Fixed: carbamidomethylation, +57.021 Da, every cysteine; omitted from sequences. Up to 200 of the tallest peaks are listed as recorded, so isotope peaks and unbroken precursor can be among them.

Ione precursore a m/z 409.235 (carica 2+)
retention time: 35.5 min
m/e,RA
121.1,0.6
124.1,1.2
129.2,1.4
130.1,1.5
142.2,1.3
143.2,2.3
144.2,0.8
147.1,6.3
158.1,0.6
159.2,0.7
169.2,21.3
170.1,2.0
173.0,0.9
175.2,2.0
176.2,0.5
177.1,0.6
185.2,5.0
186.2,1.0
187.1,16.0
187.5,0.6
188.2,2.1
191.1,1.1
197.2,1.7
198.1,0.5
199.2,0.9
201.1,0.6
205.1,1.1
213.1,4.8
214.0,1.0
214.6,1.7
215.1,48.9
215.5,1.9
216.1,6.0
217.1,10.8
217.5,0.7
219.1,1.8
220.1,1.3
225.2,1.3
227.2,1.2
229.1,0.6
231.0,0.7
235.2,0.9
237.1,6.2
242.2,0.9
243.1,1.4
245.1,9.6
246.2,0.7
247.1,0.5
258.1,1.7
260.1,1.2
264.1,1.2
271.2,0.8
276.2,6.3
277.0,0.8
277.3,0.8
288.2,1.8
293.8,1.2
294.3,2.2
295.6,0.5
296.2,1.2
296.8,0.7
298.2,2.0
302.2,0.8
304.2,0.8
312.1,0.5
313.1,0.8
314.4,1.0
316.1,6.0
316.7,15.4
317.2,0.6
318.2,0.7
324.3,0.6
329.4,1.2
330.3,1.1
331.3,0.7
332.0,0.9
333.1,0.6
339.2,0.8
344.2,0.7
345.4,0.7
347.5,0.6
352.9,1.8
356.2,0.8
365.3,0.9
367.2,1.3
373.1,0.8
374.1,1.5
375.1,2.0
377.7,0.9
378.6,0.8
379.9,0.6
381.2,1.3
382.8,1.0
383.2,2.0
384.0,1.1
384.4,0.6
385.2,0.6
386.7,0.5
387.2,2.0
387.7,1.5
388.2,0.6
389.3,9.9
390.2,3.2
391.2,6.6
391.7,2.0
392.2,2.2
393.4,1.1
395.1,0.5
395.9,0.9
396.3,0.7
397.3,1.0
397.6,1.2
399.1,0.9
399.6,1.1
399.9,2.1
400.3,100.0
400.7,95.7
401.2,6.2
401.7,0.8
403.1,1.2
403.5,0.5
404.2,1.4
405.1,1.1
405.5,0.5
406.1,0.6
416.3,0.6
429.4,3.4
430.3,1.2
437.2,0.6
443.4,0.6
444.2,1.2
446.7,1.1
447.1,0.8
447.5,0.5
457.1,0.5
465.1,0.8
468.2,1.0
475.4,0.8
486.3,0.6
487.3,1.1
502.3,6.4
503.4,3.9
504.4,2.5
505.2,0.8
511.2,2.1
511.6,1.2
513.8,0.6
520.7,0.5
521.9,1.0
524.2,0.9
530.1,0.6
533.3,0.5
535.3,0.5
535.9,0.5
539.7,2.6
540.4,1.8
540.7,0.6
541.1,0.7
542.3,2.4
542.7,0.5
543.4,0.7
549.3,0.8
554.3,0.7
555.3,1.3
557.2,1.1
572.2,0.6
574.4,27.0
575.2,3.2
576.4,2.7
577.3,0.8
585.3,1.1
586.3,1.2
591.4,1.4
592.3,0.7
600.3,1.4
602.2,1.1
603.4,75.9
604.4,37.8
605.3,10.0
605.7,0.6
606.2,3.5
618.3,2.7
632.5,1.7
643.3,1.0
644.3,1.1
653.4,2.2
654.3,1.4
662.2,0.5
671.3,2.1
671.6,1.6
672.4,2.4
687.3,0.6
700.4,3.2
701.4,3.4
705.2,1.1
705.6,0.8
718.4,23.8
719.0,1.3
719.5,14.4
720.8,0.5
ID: VDTLIEK
Confidence in the match: 0.99
Calculated monoisotopic mass: 816.4593 Da; Explained intensity: 46%; Bond coverage: 6 of 6; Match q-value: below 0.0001; Taxon: Prymnesium parvum; Stretches of unproven order: none
Peak labels:
400.3 → parent-H2O²⁺
603.4 → y5
215.1 → b2
604.4 → y5 iso1
718.4 → y6
187.1 → a2
389.3 → y3
502.3 → y4
276.2 → y2
147.1 → y1
316.1 → b3
701.4 → y6-NH3
429.4 → b4
700.4 → y6-H2O
390.2 → y3 iso1
542.3 → b5
653.4 → b6-H2O
298.2 → b3-H2O
430.3 → b4 iso1

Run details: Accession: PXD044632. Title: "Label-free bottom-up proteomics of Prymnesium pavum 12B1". Biological source: Prymnesium parvum. Recorded for this sample: strain: 12B1; material: lyophilized cell pellet; extract: tryptic peptides (urea/SDS lysate). Digestion enzyme: trypsin. The instrument was Orbitrap Fusion, and the fragmentation method was CID. The fragment scans are low resolution (about ±0.5 m/z).